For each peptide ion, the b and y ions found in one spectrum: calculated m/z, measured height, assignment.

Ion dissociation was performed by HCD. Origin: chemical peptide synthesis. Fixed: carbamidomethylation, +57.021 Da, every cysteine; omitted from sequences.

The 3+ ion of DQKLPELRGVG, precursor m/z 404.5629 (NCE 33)
moz: 175.108 | rel: 2 | annotation: y2 / moz: 244.093 | rel: 31 | annotation: b2 / moz: 291.666 | rel: 1 | annotation: b5(2+) / moz: 364.208 | rel: 50 | annotation: y7(2+) / moz: 372.188 | rel: 15 | annotation: b3 / moz: 388.230 | rel: 30 | annotation: y4 / moz: 420.751 | rel: 2 | annotation: y8(2+) / moz: 484.798 | rel: 4 | annotation: y9(2+) / moz: 485.272 | rel: 40 | annotation: b4 / moz: 501.314 | rel: 100 | annotation: y5
moz: 519.291 | rel: 4 | annotation: b9(2+) / moz: 582.325 | rel: 2 | annotation: b5 / moz: 630.357 | rel: 47 | annotation: y6 / moz: 711.367 | rel: 2 | annotation: b6 / moz: 727.410 | rel: 70 | annotation: y7 / moz: 840.494 | rel: 6 | annotation: y8

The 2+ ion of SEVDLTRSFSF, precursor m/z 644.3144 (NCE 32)
moz: 166.086 | rel: 25 | annotation: y1 / moz: 217.082 | rel: 85 | annotation: b2 / moz: 253.118 | rel: 22 | annotation: y2 / moz: 316.150 | rel: 8 | annotation: b3 / moz: 429.229 | rel: 2 | annotation: y7(2+) / moz: 431.177 | rel: 8 | annotation: b4 / moz: 444.725 | rel: 1 | annotation: b8(2+) / moz: 544.261 | rel: 2 | annotation: b5 / moz: 643.320 | rel: 12 | annotation: y5 / moz: 744.367 | rel: 40 | annotation: y6
moz: 801.410 | rel: 8 | annotation: b7 / moz: 857.452 | rel: 43 | annotation: y7 / moz: 888.442 | rel: 9 | annotation: b8 / moz: 972.479 | rel: 100 | annotation: y8 / moz: 1035.510 | rel: 17 | annotation: b9 / moz: 1071.547 | rel: 65 | annotation: y9 / moz: 1122.543 | rel: 9 | annotation: b10 / moz: 1200.589 | rel: 2 | annotation: y10

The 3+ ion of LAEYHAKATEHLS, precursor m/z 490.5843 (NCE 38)
moz: 106.050 | rel: 3 | annotation: y1 / moz: 110.071 | rel: 100 | annotation: imm H / moz: 185.128 | rel: 30 | annotation: b2 / moz: 219.134 | rel: 13 | annotation: y2 / moz: 314.171 | rel: 5 | annotation: b3 / moz: 356.193 | rel: 21 | annotation: y3 / moz: 485.235 | rel: 3 | annotation: y4 / moz: 497.259 | rel: 16 | annotation: y9(2+) / moz: 578.791 | rel: 7 | annotation: y10(2+) / moz: 586.283 | rel: 6 | annotation: y5
moz: 626.309 | rel: 11 | annotation: b11(2+) / moz: 643.312 | rel: 3 | annotation: y11(2+) / moz: 657.320 | rel: 7 | annotation: y6 / moz: 678.831 | rel: 9 | annotation: y12(2+) / moz: 785.415 | rel: 10 | annotation: y7 / moz: 856.452 | rel: 12 | annotation: y8 / moz: 993.511 | rel: 4 | annotation: y9

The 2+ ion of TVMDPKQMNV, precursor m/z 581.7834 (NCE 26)
moz: 118.086 | rel: 5 | annotation: y1 / moz: 201.123 | rel: 74 | annotation: b2 / moz: 232.129 | rel: 10 | annotation: y2 / moz: 332.164 | rel: 4 | annotation: b3 / moz: 358.692 | rel: 11 | annotation: y6(2+) / moz: 481.725 | rel: 10 | annotation: y8(2+) / moz: 523.244 | rel: 4 | annotation: b9(2+) / moz: 716.376 | rel: 100 | annotation: y6 / moz: 800.397 | rel: 9 | annotation: b7 / moz: 831.403 | rel: 24 | annotation: y7
moz: 931.438 | rel: 12 | annotation: b8 / moz: 962.443 | rel: 77 | annotation: y8 / moz: 1045.480 | rel: 7 | annotation: b9

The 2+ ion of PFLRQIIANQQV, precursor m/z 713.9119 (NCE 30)
moz: 118.086 | rel: 3 | annotation: y1 / moz: 245.128 | rel: 10 | annotation: b2 / moz: 246.145 | rel: 28 | annotation: y2 / moz: 358.213 | rel: 3 | annotation: b3 / moz: 374.203 | rel: 10 | annotation: y3 / moz: 378.232 | rel: 19 | annotation: b6(2+) / moz: 434.774 | rel: 19 | annotation: b7(2+) / moz: 470.292 | rel: 14 | annotation: b8(2+) / moz: 488.246 | rel: 6 | annotation: y4 / moz: 514.314 | rel: 9 | annotation: b4
moz: 527.314 | rel: 22 | annotation: b9(2+) / moz: 559.283 | rel: 7 | annotation: y5 / moz: 591.343 | rel: 59 | annotation: b10(2+) / moz: 591.851 | rel: 33 | annotation: y10(2+) / moz: 642.372 | rel: 11 | annotation: b5 / moz: 655.372 | rel: 24 | annotation: b11(2+) / moz: 672.367 | rel: 4 | annotation: y6 / moz: 755.456 | rel: 49 | annotation: b6 / moz: 868.540 | rel: 100 | annotation: b7 / moz: 939.577 | rel: 66 | annotation: b8
moz: 1053.620 | rel: 56 | annotation: b9 / moz: 1069.611 | rel: 4 | annotation: y9 / moz: 1181.679 | rel: 40 | annotation: b10 / moz: 1182.695 | rel: 29 | annotation: y10 / moz: 1329.764 | rel: 3 | annotation: y11

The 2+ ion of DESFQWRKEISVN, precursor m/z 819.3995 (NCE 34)
moz: 133.061 | rel: 57 | annotation: y1 / moz: 232.129 | rel: 19 | annotation: y2 / moz: 245.077 | rel: 100 | annotation: b2 / moz: 319.161 | rel: 5 | annotation: y3 / moz: 332.109 | rel: 64 | annotation: b3 / moz: 479.177 | rel: 7 | annotation: b4 / moz: 603.781 | rel: 55 | annotation: b9(2+) / moz: 607.236 | rel: 5 | annotation: b5 / moz: 653.849 | rel: 6 | annotation: y10(2+) / moz: 660.323 | rel: 19 | annotation: b10(2+)
moz: 689.383 | rel: 6 | annotation: y6 / moz: 697.365 | rel: 16 | annotation: y11(2+) / moz: 703.839 | rel: 17 | annotation: b11(2+) / moz: 753.373 | rel: 15 | annotation: b12(2+) / moz: 761.886 | rel: 15 | annotation: y12(2+) / moz: 845.484 | rel: 13 | annotation: y7 / moz: 949.416 | rel: 12 | annotation: b7 / moz: 1031.563 | rel: 19 | annotation: y8 / moz: 1077.511 | rel: 13 | annotation: b8 / moz: 1159.622 | rel: 10 | annotation: y9
moz: 1206.554 | rel: 23 | annotation: b9 / moz: 1306.690 | rel: 4 | annotation: y10 / moz: 1319.638 | rel: 7 | annotation: b10 / moz: 1393.722 | rel: 5 | annotation: y11 / moz: 1406.670 | rel: 4 | annotation: b11

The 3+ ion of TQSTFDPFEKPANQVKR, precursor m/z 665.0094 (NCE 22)
moz: 175.119 | rel: 2 | annotation: y1 / moz: 230.114 | rel: 46 | annotation: b2 / moz: 317.146 | rel: 5 | annotation: b3 / moz: 406.741 | rel: 2 | annotation: y7(2+) / moz: 418.193 | rel: 1 | annotation: b4 / moz: 470.788 | rel: 2 | annotation: y8(2+) / moz: 657.370 | rel: 35 | annotation: y11(2+) / moz: 680.289 | rel: 4 | annotation: b6 / moz: 714.883 | rel: 8 | annotation: y12(2+) / moz: 788.418 | rel: 10 | annotation: y13(2+)
moz: 812.474 | rel: 4 | annotation: y7 / moz: 838.941 | rel: 15 | annotation: y14(2+) / moz: 882.457 | rel: 100 | annotation: y15(2+)